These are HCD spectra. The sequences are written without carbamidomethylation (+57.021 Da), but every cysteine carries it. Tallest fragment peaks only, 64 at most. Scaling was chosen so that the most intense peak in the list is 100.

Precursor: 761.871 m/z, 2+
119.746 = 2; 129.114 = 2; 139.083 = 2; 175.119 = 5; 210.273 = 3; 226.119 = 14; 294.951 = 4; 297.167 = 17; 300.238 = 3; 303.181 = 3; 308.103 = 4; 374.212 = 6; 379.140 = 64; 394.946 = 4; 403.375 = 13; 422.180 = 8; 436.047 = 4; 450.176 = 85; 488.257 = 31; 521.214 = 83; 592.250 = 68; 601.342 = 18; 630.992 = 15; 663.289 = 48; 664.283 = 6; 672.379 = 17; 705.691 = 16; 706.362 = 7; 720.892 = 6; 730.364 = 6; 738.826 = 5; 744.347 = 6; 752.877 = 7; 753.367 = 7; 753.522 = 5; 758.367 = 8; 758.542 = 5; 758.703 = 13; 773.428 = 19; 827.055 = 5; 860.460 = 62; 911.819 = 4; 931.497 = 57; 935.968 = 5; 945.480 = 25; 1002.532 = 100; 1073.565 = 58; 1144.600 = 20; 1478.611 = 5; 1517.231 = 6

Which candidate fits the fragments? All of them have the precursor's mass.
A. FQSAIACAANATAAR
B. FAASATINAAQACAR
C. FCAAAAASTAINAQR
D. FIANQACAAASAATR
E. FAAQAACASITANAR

FCAAAAASTAINAQR, option C. Matches among the b and y ions: 1 for A, 1 for B, 18 for C, 1 for D and 1 for E.

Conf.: 99%
Ions assigned: y10 (1002.53), b4 (450.18), b5 (521.21), b6 (592.25), b3 (379.14), y8 (860.46), y11 (1073.57), y9 (931.50), b7 (663.29), y4 (488.26), y12 (1144.60), y7 (773.43), y5 (601.34), y6 (672.38), precursor-H2O++ (752.88), precursor-NH3++ (753.37), y3 (374.21), y1 (175.12), b2 (308.10), y2 (303.18), imm R (129.11)